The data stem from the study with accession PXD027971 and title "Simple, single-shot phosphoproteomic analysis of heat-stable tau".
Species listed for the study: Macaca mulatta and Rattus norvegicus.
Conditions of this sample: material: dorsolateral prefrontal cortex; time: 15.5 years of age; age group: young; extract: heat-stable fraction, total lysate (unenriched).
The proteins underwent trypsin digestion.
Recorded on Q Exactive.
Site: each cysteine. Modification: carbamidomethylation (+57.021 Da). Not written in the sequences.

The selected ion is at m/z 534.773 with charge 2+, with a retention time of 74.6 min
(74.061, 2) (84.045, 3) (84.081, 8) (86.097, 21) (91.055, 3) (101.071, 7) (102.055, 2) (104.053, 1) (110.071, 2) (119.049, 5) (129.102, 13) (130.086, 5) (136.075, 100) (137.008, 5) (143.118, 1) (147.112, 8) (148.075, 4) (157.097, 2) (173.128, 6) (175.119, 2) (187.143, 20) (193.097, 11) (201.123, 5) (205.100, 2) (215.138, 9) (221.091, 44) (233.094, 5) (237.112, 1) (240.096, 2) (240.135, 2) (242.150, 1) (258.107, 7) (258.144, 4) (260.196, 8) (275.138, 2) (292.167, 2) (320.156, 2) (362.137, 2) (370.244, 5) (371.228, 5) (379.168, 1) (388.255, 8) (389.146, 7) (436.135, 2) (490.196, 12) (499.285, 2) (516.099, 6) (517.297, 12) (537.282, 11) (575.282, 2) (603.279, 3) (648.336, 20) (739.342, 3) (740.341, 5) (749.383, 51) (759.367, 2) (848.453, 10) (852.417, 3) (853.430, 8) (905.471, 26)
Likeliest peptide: YGVTMEQIK
Assignment confidence: very strong, 99%
Mods: none
Bond coverage: 8 of 8
Matched peaks: [(136.075, "Y immonium"), (749.383, "y6"), (221.091, "b2"), (905.471, "y8"), (86.097, "L/I immonium"), (648.336, "y5"), (129.102, "y1-H2O"), (490.196, "internal-TMEQ"), (517.297, "y4"), (193.097, "a2"), (848.453, "y7"), (147.112, "y1"), (388.255, "y3"), (84.081, "K-NH3 immonium"), (260.196, "y2"), (101.071, "Q immonium"), (389.146, "internal-MEQ"), (258.107, "internal-EQ"), (173.128, "internal-VT-CO"), (130.086, "y1-NH3"), (201.123, "internal-VT"), (370.244, "y3-H2O"), (371.228, "y3-NH3"), (233.094, "internal-TM"), (258.144, "internal-GVT"), (84.045, "E-H2O immonium"), (499.285, "y4-H2O"), (240.096, "internal-EQ-H2O"), (240.135, "internal-GVT-H2O"), (74.061, "T immonium"), (157.097, "internal-GV"), (205.100, "internal-TM-CO"), (102.055, "E immonium"), (362.137, "internal-TME"), (320.156, "b3"), (292.167, "a3"), (242.150, "internal-QI"), (104.053, "M immonium")]